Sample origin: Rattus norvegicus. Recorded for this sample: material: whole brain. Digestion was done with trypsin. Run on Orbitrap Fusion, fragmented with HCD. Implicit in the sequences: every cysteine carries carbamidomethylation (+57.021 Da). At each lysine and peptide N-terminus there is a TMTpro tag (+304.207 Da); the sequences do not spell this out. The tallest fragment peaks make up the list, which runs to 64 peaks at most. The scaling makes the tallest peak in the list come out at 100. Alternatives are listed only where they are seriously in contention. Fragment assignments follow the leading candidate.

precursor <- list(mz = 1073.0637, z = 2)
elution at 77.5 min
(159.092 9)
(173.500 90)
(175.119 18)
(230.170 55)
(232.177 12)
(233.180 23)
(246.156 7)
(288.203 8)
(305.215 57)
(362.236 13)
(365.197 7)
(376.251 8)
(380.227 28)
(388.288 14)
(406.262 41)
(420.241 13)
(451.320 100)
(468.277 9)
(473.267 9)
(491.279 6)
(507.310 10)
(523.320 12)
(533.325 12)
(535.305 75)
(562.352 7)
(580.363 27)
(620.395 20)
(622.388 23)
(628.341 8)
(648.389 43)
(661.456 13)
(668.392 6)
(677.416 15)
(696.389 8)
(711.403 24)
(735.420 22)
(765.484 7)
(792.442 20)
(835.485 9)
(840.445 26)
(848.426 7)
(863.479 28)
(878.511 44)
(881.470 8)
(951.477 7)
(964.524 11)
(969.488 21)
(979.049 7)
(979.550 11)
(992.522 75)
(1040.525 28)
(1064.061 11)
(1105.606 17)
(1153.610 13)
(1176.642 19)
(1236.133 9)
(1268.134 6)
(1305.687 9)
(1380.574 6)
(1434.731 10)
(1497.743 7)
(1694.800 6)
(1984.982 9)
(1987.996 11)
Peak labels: 305.215 [whole tag] | 406.262 [b_1] | 451.320 [y_1] | 507.310 [a_2] | 535.305 [b_2] | 562.352 [y_2-H2O] | 580.363 [y_2] | 620.395 [a_3] | 648.389 [b_3] | 711.403 [y_3] | 735.420 [b_4] | 792.442 [b_5] | 835.485 [a_6] | 840.445 [y_4] | 863.479 [b_6] | 951.477 [y_5-H2O] | 964.524 [a_7] | 969.488 [y_5] | 992.522 [b_7] | 1040.525 [y_6] | 1064.061 [parent-H2O 2+] | 1105.606 [b_8] | 1153.610 [y_7] | 1176.642 [b_9] | 1305.687 [b_10] | 1434.731 [b_11] | 1497.743 [y_11] | 1694.800 [b_13]
Candidates, best first:
- TEISGAEIAEEMEK (99%)
Modified residues: only the fixed ones | Mass error: -1.8 ppm | Intensity explained: 57% | Cleavages seen: 13 of 13 | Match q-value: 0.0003 | Taxon: Rattus norvegicus | Neutral mass: 2144.113 Da